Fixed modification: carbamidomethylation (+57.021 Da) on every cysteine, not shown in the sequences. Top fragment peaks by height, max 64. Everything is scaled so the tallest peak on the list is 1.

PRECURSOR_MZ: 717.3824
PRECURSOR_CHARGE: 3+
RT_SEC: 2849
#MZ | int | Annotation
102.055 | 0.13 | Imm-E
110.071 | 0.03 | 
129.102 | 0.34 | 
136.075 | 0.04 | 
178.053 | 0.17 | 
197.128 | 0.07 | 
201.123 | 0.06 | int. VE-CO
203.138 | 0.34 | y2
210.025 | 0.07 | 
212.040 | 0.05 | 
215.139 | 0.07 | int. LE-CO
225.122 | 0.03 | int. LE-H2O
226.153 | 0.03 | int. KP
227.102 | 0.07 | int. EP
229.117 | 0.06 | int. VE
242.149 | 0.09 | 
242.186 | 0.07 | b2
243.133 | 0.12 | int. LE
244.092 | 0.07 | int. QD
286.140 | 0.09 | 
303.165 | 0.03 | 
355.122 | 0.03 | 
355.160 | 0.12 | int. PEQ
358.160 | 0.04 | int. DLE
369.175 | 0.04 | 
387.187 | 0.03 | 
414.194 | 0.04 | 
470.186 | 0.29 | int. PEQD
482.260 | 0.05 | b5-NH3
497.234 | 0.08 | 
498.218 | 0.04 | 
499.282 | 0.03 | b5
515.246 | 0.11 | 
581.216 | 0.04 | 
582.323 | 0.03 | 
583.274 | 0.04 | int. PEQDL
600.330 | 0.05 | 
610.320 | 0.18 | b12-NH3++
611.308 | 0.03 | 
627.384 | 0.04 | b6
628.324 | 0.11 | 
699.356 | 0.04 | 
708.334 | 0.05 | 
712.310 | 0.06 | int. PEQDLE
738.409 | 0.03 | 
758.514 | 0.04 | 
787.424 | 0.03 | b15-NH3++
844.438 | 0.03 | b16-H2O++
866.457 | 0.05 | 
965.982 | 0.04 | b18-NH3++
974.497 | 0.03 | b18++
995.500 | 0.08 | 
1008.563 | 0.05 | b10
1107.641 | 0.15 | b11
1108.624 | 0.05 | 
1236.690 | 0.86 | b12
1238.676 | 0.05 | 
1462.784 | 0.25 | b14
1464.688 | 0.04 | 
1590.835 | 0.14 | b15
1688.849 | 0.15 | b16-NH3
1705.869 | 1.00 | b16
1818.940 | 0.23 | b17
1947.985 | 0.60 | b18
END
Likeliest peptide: LKAGEKPNGLVEPEQDLELA (prob. 0.99)
Calculated mass: 2149.1267 Da | Mass error: -0.6 ppm | Backbone bonds with an ion: 11 of 19 | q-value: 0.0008 | From protein: Secretogranin-2 (Scg2, Q03517) | Protein positions: 371-390 | Measured neutral mass: 2149.125 Da | Order not shown by the fragments: L1-K2, A3-E5, P7-L10, P13-E14, L19-A20

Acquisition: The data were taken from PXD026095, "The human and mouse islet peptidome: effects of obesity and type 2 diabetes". Species in the dataset: Homo sapiens and Mus musculus. The peptides went into the measurement without being digested by a protease. Spectrometer: Q Exactive.